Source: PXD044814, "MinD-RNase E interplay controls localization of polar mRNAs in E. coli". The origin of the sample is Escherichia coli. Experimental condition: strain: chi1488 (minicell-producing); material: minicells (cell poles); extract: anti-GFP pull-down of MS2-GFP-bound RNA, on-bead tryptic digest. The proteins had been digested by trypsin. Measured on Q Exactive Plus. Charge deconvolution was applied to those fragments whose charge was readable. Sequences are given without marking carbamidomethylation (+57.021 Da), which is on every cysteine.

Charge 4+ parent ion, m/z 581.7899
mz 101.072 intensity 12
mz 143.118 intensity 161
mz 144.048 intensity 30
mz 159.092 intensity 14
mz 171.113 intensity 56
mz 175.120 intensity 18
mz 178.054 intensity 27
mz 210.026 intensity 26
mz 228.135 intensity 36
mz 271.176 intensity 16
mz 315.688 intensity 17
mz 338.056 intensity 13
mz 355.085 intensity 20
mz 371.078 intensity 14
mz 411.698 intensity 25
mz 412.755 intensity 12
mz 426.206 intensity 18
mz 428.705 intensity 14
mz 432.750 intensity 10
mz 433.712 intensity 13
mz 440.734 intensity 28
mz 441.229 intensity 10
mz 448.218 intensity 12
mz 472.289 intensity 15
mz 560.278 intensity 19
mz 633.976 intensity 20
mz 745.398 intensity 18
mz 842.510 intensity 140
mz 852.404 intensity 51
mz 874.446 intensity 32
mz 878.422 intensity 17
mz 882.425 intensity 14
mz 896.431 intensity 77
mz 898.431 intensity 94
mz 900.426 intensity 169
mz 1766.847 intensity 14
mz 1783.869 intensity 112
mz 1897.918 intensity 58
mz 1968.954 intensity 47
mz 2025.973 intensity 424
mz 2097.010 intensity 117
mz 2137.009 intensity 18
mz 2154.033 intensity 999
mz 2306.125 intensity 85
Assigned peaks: y1 at 175.12; y5^2 at 315.69; y6 at 745.40; y7 at 874.45; y16 at 1783.87; y17 at 1897.92; y18 at 1968.95; y19 at 2025.97; y20 at 2097.01; y21 at 2154.03; b2 at 171.11; b3 at 228.14; y2-NH3 at 271.18; y16-NH3 at 1766.85; y21-NH3 at 2137.01; a2 at 143.12
Matches:
  GLGAGANPEVGRNAADEDRDALR (confidence 90%)
Modifications: none
Error: +1.7 ppm